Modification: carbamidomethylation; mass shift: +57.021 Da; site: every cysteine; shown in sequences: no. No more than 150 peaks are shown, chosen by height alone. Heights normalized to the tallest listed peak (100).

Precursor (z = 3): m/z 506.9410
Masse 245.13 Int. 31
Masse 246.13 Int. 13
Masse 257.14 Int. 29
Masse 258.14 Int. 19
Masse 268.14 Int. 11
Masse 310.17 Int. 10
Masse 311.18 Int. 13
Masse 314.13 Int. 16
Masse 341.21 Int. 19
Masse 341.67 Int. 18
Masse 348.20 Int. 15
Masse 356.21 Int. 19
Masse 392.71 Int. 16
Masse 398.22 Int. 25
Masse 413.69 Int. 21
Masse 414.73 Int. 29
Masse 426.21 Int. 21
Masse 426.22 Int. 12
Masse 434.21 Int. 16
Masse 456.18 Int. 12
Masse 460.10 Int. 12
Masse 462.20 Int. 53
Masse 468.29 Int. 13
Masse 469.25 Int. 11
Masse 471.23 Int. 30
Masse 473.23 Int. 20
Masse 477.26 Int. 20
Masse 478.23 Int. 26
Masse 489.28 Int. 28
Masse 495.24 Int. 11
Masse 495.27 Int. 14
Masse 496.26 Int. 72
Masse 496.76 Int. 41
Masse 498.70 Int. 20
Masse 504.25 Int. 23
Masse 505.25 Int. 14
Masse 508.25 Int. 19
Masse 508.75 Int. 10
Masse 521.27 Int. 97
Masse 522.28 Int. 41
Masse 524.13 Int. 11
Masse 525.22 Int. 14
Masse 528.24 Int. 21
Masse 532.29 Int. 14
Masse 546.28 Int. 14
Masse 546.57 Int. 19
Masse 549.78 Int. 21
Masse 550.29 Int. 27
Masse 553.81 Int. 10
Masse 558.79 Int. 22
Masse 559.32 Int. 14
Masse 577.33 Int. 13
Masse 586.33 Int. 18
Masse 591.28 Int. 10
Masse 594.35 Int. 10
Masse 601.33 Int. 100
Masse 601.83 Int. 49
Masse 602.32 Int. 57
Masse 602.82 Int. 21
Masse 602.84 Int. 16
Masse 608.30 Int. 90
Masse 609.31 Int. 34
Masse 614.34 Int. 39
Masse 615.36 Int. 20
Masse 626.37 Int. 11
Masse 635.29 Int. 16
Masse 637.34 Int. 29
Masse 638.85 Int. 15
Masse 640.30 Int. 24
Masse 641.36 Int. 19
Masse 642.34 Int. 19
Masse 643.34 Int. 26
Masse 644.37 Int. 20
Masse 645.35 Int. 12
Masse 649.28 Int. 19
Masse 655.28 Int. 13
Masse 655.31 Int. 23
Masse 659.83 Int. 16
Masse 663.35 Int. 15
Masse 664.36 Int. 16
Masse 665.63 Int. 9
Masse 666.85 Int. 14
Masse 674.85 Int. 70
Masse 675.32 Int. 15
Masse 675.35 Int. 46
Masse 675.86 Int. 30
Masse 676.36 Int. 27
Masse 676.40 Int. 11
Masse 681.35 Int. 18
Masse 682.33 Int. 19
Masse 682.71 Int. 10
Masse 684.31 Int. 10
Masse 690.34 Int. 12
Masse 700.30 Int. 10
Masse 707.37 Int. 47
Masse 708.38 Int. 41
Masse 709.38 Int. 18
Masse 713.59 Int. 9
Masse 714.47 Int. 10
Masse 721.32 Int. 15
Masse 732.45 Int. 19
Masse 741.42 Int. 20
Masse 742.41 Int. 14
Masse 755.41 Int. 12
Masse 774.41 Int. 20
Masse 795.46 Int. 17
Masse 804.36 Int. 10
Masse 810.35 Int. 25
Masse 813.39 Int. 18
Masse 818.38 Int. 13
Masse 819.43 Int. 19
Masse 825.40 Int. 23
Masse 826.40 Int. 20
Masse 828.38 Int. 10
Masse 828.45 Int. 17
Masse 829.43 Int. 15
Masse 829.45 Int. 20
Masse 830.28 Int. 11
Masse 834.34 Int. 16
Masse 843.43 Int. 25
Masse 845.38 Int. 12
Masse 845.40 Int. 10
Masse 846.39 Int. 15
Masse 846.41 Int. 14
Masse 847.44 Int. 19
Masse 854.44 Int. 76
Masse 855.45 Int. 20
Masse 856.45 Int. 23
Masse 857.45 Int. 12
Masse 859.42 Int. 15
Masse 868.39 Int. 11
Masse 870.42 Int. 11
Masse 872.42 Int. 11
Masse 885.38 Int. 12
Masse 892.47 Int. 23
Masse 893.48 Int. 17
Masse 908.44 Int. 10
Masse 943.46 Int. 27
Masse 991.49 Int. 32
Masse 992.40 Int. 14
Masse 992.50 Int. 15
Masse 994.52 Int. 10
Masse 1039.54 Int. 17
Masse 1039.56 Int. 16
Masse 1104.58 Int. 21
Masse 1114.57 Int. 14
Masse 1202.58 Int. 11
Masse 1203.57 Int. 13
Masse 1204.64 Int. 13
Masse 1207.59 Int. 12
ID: AVFPIHFVSPNYK (prob. 0.99)
Mods: none; Error: -1.3 ppm; Backbone bonds with an ion: 9 of 12; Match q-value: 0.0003; Observed mass: 1517.801 Da; Stretches of unproven order: A1-V2, P10-N11, Y12-K13
What each peak is:
- 310.17: y2
- 348.20: internal PIH
- 398.22: internal IHF
- 462.20: internal SPNY
- 471.23: internal HFVS
- 495.27: internal FPIH
- 496.26: y8++
- 496.76: y8++ 13C
- 521.27: y4
- 522.28: y4 13C
- 591.28: y5-NH3
- 601.33: y10++
- 601.83: y10++ 13C
- 608.30: y5
- 674.85: y11++
- 675.35: y11++ 13C
- 675.86: y11++ 13C2
- 676.36: y11++ 13C3
- 690.34: y6-NH3
- 707.37: y6
- 708.38: y6 13C
- 709.38: y6 13C2
- 854.44: y7
- 855.45: y7 13C
- 991.49: y8
- 1104.58: y9

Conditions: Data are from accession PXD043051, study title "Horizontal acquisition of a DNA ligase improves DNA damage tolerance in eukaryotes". Sampled organism(s): Adineta vaga. Conditions of this sample: material: whole animal soluble protein extract. Protein digestion was performed with trypsin. What were the spectra measured on? timsTOF Pro.